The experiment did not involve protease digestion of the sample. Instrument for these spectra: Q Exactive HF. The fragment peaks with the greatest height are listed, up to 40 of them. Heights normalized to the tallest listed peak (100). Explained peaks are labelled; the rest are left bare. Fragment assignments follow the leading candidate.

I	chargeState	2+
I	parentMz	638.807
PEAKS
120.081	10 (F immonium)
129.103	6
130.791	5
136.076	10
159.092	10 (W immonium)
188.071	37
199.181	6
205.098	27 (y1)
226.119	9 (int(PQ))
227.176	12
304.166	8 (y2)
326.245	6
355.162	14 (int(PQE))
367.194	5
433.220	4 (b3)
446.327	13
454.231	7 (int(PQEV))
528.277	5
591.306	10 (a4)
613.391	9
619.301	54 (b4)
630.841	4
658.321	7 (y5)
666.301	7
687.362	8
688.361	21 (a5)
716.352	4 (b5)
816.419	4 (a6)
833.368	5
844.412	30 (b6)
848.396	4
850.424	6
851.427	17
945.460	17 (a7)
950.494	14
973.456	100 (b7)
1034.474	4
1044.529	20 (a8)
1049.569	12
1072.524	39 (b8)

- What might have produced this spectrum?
  REFWPQEVW (confidence 0.99)